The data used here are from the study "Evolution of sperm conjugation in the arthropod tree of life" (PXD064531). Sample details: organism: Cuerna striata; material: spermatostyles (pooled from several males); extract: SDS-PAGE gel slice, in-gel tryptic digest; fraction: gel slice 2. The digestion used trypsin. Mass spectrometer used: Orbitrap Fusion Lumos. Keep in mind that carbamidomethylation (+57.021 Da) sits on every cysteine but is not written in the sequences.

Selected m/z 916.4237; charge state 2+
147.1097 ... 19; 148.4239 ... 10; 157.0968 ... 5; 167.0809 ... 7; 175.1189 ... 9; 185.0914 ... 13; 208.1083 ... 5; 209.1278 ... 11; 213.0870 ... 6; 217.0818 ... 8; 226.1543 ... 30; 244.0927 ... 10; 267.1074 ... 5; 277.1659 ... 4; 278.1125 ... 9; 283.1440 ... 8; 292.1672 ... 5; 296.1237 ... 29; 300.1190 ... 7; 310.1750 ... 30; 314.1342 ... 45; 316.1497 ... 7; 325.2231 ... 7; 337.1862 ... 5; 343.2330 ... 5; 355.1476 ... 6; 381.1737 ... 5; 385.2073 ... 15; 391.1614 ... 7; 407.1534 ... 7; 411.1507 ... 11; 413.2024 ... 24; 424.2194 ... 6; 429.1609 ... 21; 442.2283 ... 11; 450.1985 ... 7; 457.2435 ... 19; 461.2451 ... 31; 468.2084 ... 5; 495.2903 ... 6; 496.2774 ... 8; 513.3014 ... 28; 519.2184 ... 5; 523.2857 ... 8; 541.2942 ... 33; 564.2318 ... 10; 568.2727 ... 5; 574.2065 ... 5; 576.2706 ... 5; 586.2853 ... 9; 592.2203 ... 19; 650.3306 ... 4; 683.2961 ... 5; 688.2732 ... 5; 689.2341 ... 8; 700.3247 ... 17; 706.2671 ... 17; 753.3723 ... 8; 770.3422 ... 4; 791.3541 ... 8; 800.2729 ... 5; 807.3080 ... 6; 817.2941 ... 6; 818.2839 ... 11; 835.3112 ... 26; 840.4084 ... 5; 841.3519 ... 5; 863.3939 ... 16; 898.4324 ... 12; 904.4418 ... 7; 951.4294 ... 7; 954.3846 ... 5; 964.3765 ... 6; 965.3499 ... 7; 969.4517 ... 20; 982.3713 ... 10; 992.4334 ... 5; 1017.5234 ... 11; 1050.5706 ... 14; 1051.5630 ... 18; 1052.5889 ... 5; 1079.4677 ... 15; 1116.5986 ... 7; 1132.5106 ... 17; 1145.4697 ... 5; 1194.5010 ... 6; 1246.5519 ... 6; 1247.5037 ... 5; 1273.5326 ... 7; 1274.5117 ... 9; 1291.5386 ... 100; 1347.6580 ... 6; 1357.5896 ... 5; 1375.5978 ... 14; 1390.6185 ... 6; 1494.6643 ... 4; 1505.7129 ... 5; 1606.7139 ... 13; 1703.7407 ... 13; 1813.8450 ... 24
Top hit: KPSEVPDSEYNEFYK
Estimated probability: 99%
Chemical formula: C83H118N18O29
Theoretical neutral mass: 1830.8312 Da
Precursor error: +0.9 ppm
Explained intensity: 57%
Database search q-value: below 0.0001
Protein match: Heat shock protein 83 (g.21321, A0A1B6GQM9)
Residues: 354-368
Residues the ladder does not order: S3-E4, Y14-K15
Ion assignments:
* 209.13 = b2-NH3+
* 226.15 = b2+
* 292.17 = y2-H2O+
* 296.12 = internal PSE-H2O
* 300.12 = internal PDS
* 310.18 = y2+
* 314.13 = internal PSE
* 316.15 = internal SEV
* 391.16 = internal NEF
* 407.15 = internal EYN
* 413.20 = internal PSEV
* 424.22 = b4-H2O+
* 429.16 = internal PDSE
* 442.23 = b4+
* 457.24 = y3+
* 513.30 = a5+
* 523.29 = b5-H2O+
* 541.29 = b5+
* 568.27 = y4-H2O+
* 586.29 = y4+
* 592.22 = internal PDSEY
* 683.30 = y5-NH3+
* 700.32 = y5+
* 706.27 = internal PDSEYN
* 753.37 = b7+
* 840.41 = b8+
* 863.39 = y6+
* 951.43 = b9-H2O+
* 969.45 = b9+
* 992.43 = y7+
* 1079.47 = y8+
* 1132.51 = b10+
* 1194.50 = y9+
* 1246.55 = b11+
* 1273.53 = y10-H2O+
* 1274.51 = y10-NH3+
* 1291.54 = y10+
* 1357.59 = b12-H2O+
* 1375.60 = b12+
* 1390.62 = y11+
* 1703.74 = y14+